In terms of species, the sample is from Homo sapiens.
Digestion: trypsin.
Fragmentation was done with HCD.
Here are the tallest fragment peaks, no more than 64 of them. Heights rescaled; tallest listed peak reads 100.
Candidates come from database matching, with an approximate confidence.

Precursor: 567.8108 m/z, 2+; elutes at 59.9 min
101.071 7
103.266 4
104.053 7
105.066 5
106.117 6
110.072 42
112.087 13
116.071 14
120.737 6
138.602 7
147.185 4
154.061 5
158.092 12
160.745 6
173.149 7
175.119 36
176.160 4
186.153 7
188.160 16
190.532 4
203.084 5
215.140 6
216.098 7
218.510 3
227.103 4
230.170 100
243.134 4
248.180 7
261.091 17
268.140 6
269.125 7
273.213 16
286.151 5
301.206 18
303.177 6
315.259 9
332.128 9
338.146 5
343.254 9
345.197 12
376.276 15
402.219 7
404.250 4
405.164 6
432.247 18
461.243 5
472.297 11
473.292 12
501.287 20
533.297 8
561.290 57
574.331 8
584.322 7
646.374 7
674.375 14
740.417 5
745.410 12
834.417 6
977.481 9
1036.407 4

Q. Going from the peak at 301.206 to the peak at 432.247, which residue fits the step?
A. The residue matching the gap of 131.041 is methionine (M), residue mass 131.040.

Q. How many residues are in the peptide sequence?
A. 8 amino acid residues.

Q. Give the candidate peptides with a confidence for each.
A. (tmt)-AMEIASQR
Conf.: firm

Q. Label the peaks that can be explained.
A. Imm-Q (101.071), Imm-M (104.053), Imm-R-NH3 (112.087), y1-NH3 (158.092), y1 (175.119), whole tag (230.170), a1 (273.213), y2-NH3 (286.151), b1 (301.206), y2 (303.177), a2 (404.250), b2 (432.247), y4 (461.243), a3 (533.297), b3 (561.290), y5 (574.331), b4 (674.375), b5 (745.410), y7 (834.417)

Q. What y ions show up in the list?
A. y1, y2, y4, y5 and y7.